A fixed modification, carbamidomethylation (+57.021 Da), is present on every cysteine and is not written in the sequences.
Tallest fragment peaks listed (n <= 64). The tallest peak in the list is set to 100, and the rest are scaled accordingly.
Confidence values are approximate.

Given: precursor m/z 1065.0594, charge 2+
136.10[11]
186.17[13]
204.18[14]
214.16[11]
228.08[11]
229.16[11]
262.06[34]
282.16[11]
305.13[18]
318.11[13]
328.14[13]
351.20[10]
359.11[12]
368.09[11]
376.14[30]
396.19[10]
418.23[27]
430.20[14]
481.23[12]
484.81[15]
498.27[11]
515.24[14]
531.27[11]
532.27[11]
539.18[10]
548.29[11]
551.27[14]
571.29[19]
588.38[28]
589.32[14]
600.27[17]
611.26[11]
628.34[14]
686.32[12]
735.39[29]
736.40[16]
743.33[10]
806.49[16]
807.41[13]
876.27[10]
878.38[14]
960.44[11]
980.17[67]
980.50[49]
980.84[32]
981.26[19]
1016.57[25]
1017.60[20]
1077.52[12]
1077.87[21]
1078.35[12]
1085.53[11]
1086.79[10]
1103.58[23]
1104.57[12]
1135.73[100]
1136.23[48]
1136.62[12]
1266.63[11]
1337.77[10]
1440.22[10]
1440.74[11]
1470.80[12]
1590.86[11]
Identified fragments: 204.18 = y2 | 305.13 = y3 | 418.23 = y4 | 531.27 = y5 | 588.38 = y6 | 735.39 = y7 | 806.49 = y8 | 1016.57 = y10 | 1103.58 = y11 | 1266.63 = y12 | 1337.77 = y13 | 262.06 = b2 | 376.14 = b3 | 532.27 = b5 | 186.17 = y2-H2O | 571.29 = y6-NH3 | 359.11 = b3-NH3 | 515.24 = b5-NH3 | 628.34 = b6-NH3 | 136.10 = immonium Y | 589.32 = y6 iso1 | 736.40 = y7 iso1 | 1017.60 = y10 iso1 | 1104.57 = y11 iso1
Match: FNNVGLM[+15.9949]AYSPLAFGILTGK
Chance of being right: 99%
Mods: oxidation on M7
Elemental formula: C99H153N23O27S
Monoisotopic mass: 2128.1027 Da
Matched intensity: 37%
Species: Trichodesmium erythraeum
Residues whose order the peaks leave open: F1-N2, V4-G5, L6-M7, P11-L12, G19-K20

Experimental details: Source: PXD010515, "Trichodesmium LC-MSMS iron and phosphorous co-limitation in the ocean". The biological source of the sample is Trichodesmium erythraeum IMS101. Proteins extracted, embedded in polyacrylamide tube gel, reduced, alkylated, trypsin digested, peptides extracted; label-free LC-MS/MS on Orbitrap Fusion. The sample: strain: IMS101. The digesting enzyme was trypsin. Spectra from Orbitrap Fusion. Fragment tolerance: 0.5 m/z.